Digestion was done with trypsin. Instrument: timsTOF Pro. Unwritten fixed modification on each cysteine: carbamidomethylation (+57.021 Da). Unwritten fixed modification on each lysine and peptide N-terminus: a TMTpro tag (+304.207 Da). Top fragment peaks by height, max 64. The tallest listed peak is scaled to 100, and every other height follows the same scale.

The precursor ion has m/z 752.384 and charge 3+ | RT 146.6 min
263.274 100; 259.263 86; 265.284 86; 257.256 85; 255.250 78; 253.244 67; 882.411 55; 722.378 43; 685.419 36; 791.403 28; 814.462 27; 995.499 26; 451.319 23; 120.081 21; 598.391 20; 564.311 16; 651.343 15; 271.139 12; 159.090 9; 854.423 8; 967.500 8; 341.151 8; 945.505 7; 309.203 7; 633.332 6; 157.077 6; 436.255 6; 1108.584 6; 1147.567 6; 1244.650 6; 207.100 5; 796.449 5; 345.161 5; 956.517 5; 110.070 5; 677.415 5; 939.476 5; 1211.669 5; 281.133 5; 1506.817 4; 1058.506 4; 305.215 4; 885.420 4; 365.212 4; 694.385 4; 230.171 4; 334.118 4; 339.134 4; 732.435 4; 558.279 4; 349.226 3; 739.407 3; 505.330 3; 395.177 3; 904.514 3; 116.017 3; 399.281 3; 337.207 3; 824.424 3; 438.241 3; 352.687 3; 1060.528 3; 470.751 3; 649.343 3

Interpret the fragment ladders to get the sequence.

At charge 3+, a precursor m/z of 752.384 gives a neutral mass of 2254.130 Da.

Starting from water plus a proton (19.018), the y series reads from the C-terminus:
y1 451.319: +432.301 = K(+304.21)
y2 598.391: +147.072 = F
y3 685.419: +87.028 = S
y4 814.462: +129.043 = E
y5 945.505: +131.043 = M
y6 1060.528: +115.023 = D
y7 1147.567: +87.039 = S
Step from the last y ion to MH+: 1107.57 = an unresolved gap

Reading from the N-terminal end, the b series starts at a proton (1.007):
b1 436.255: +435.248 = M with the terminal +304.21
b2 564.311: +128.056 = Q
b3 651.343: +87.032 = S
b4 722.378: +71.035 = A
b5 882.411: +160.033 = C(+57.02)
b6 995.499: +113.088 = L/I
b7 1108.584: +113.085 = L/I

Sequence matched: MQSACLLSDMESFK (theoretical mass 2254.129 Da). The mass differences alone cannot distinguish L from I.

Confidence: 99%
Fragment annotation:
120.081	Imm-F
305.215	tag ion
345.161	ACL internal
436.255	b1
451.319	y1
564.311	b2
598.391	y2
633.332	b3-H2O
651.343	b3
685.419	y3
694.385	a4
722.378	b4
796.449	y4-H2O
814.462	y4
854.423	a5
882.411	b5
945.505	y5
967.500	a6
995.499	b6
1060.528	y6
1108.584	b7
1147.567	y7